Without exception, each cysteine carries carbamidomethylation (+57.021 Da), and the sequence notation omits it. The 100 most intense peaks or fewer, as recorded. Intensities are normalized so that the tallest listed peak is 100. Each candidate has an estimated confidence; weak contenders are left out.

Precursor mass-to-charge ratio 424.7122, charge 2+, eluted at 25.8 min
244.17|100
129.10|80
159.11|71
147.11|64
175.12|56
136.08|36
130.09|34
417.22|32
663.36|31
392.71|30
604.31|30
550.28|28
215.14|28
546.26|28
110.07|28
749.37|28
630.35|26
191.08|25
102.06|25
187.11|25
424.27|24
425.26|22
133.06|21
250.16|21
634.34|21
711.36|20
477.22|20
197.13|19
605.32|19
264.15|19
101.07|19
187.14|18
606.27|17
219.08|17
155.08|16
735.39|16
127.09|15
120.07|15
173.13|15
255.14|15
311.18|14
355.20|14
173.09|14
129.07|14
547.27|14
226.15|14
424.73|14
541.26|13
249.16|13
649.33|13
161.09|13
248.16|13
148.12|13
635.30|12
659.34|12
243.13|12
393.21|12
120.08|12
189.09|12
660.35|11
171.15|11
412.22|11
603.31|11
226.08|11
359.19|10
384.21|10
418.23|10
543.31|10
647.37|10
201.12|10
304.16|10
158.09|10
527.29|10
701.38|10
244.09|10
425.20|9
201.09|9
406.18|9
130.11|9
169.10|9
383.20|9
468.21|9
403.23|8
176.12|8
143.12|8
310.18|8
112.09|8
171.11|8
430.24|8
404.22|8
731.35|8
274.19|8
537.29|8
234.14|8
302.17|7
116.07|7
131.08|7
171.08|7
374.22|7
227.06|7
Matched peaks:
mz,ion
147.11,y1
244.17,y2
543.31,y5
630.35,y6
701.38,y7
219.08,b2
129.10,y1-18
130.09,y1-17
226.15,y2-18
355.20,y3-18
155.08,b2-64
412.22,b5-64
541.26,b6-64
191.08,a2
392.71,precursor-64^2+
102.06,immonium E
130.11,y1-18 isotope
148.12,y1 isotope
393.21,precursor-64^2+ isotope
Peptide: M[Oxidation]ASGLEPK (high)
Mods: oxidation on M1
Elemental formula: C35H61N9O13S
Precursor error: -1.3 ppm
Cleavages seen: 5 of 7
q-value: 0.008
From protein: Thromboxane-A synthase (Tbxas1, P36423)
Protein positions: 111-118
Precursor neutral mass: 847.410 Da
Order taken from the database: G4-E6

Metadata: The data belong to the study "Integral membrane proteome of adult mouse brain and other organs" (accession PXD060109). Source species: Mus musculus. Conditions of this sample: genotype: wild type; material: lung; extract: integral membrane fraction (carbonate-extracted); time: adult. Cleaved with trypsin.